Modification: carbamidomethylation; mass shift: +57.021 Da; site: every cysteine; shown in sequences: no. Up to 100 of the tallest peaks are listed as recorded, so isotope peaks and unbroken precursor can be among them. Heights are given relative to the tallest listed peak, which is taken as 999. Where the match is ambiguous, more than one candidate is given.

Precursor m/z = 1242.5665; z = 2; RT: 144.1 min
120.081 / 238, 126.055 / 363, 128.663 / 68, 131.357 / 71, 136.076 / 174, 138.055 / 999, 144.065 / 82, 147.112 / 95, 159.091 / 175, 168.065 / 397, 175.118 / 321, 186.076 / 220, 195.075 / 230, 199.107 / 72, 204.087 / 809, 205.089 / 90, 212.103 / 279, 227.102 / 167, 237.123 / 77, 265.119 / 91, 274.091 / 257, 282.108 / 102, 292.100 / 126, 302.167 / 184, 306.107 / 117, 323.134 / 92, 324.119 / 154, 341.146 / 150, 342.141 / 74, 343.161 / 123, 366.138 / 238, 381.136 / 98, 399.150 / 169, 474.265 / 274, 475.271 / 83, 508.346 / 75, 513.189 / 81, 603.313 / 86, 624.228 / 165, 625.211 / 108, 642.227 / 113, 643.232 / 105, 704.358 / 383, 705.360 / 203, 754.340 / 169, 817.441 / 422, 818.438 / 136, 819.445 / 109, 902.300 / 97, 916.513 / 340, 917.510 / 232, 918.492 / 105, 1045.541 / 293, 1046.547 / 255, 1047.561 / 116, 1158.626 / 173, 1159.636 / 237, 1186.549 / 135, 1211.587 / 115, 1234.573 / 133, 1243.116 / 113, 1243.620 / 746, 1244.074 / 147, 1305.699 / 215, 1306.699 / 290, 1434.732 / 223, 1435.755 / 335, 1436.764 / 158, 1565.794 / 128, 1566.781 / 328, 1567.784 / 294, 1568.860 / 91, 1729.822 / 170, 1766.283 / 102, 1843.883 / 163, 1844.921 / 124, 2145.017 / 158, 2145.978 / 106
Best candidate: NPEGDENYMEFLEVLTEGLER
Chance of being right: 99%
Other possibilities: n/a
Modifications: none | Formula: C107H162N26O40S | Precursor error: +0.9 ppm | Matched intensity: 42% | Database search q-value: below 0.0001 | Protein: Solute carrier family 12 member 6 (Slc12a6, Q924N4) | Location: 1114-1134 | Taxon: Mus musculus | Precursor neutral mass: 2483.118 Da
Identified fragments: 175.118 -> y1 | 474.265 -> y4 | 603.313 -> y5 | 704.358 -> y6 | 817.441 -> y7 | 916.513 -> y8 | 1045.541 -> y9 | 1158.626 -> y10 | 1305.699 -> y11 | 1434.732 -> y12 | 1565.794 -> y13 | 212.103 -> b2 | 341.146 -> b3 | 513.189 -> b5 | 642.227 -> b6 | 195.075 -> b2-NH3 | 323.134 -> b3-H2O | 324.119 -> b3-NH3 | 381.136 -> b4-NH3 | 624.228 -> b6-H2O | 625.211 -> b6-NH3 | 902.300 -> b8-NH3 | 399.150 -> int(PEGD) | 120.081 -> imm F | 136.076 -> imm Y | 475.271 -> y4 M+1 | 705.360 -> y6 M+1 | 818.438 -> y7 M+1 | 819.445 -> y7 M+2 | 917.510 -> y8 M+1 | 1046.547 -> y9 M+1 | 1159.636 -> y10 M+1 | 1306.699 -> y11 M+1

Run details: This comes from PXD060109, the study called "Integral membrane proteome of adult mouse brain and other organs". The sample comes from Mus musculus. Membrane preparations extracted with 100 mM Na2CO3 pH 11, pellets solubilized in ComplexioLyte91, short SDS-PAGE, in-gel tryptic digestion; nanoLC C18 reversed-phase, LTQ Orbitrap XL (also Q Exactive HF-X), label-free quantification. The sample: genotype: wild type; material: forebrain; extract: integral membrane fraction (carbonate-extracted); time: adult. Proteins were cut into peptides with trypsin.